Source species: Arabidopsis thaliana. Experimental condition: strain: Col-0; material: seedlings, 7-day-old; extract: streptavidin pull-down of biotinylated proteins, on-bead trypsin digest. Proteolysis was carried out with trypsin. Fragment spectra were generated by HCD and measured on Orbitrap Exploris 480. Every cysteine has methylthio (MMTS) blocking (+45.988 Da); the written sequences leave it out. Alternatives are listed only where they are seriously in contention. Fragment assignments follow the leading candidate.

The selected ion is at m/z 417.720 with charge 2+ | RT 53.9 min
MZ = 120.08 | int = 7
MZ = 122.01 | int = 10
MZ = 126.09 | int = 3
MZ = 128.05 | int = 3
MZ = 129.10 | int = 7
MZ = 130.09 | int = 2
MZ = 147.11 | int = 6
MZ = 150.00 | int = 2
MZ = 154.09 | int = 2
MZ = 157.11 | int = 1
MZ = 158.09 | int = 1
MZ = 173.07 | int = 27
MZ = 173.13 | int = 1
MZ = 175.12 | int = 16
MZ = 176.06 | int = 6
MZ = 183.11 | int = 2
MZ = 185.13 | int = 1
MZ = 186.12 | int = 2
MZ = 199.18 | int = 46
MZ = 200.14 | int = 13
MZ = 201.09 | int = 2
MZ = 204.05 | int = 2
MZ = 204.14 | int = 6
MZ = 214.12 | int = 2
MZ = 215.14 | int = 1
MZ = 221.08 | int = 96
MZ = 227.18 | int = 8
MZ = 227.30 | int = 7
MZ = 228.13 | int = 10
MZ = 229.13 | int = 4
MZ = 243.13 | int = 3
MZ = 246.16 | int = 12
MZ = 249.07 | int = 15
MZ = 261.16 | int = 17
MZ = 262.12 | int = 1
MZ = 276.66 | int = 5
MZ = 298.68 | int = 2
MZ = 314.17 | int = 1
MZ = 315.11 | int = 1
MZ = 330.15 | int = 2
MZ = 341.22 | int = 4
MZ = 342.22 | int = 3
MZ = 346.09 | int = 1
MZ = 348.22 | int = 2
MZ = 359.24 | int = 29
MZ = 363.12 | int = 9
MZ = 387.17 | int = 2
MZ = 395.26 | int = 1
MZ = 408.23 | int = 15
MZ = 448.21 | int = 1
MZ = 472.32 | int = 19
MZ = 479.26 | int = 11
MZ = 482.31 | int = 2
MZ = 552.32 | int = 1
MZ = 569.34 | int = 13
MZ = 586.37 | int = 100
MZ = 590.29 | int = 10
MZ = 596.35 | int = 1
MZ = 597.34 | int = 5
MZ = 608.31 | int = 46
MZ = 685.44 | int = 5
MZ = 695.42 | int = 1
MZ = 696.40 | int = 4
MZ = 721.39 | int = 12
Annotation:
586.37,y5
221.08,a2
199.18,II-CO internal
359.24,y3
472.32,y4
175.12,y1
249.07,b2
200.14,NI-CO internal
569.34,y5-NH3
246.16,y2
122.01,a1
228.13,NI internal
363.12,b3
227.18,II internal
685.44,y6
229.13,y2-NH3
341.22,NII internal
342.22,y3-NH3
214.12,VN internal
186.12,VN-CO internal
158.09,y1-NH3
346.09,b3-NH3
185.13,IA internal
157.11,y1-H2O
Candidates, best first:
* CVNIIAR (0.99)
Monoisotopic mass: 833.4252 Da
Explained intensity: 64%
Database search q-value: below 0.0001
Protein: Glutamate decarboxylase 2 (GAD2, Q42472)
Protein's organism: Arabidopsis thaliana